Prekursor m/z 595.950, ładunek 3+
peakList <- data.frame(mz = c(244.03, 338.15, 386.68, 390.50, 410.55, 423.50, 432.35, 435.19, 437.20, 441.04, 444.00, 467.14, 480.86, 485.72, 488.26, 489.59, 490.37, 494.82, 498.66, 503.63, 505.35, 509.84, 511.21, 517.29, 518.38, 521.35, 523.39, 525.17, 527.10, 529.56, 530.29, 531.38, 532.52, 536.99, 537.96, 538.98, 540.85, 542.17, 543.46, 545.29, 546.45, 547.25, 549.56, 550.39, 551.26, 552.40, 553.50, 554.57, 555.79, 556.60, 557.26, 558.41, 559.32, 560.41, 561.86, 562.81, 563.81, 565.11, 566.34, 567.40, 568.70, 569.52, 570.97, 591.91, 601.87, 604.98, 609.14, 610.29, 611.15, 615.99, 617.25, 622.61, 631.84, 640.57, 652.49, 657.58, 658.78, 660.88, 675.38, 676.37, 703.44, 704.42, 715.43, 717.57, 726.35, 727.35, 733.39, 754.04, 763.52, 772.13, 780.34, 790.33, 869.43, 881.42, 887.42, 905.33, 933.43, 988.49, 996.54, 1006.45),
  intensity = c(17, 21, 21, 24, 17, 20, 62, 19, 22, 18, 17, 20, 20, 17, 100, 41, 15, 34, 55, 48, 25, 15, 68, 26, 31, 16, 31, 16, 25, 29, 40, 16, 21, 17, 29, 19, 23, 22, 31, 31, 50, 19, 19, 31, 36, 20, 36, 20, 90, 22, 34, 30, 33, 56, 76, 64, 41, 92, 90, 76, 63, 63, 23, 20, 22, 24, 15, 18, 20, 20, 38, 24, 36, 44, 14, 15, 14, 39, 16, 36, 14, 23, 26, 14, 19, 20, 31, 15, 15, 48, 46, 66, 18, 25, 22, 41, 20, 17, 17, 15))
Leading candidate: LSHVQSQTN[Deamidated]GGTSPM[Oxidation]PK
Estimated confidence: confident
Other possibilities: none
Modified residues: deamidation on N9 and oxidation on M15
Theoretical neutral mass: 1784.8363 Da
Intensity explained: 23%
Matched peaks: y2 at 244.03; y4 at 488.26; y6 at 676.37; y7 at 733.39; y8 at 790.33; y9 at 905.33; y10 at 1006.45; y10(2+) at 503.63; y12(2+) at 611.15; y13(2+) at 675.38; b3 at 338.15; b4 at 437.20; b7 at 780.34; b8 at 881.42; b9(2+) at 498.66; b10(2+) at 527.10; b11(2+) at 555.79; b15(2+) at 772.13

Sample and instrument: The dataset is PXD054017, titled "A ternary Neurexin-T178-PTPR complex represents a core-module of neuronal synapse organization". Organisms in this study: Mus musculus and Rattus norvegicus. Multi-epitope affinity purifications with many antibodies against synaptic proteins, using solubilized mouse brain membranes, were analysed by label-free MS to map trans-synaptic protein networks; IgG and target-knockout APs serve as negative controls. Knockdown of the tetraspanin T178B in cultured neurons tested its role in the Neurexin-T178-PTPR core module. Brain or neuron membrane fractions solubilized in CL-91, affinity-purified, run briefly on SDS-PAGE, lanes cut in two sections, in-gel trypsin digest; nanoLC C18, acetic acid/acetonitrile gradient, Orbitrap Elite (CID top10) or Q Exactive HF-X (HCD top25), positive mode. Recorded for this sample: material: brain membrane fraction; treatment: affinity purification with anti-PTPRS; method: Orbitrap Elite, CID top10. Enzyme used for proteolysis: trypsin. These are CID spectra. MS2 resolution: low (0.5 m/z tolerance).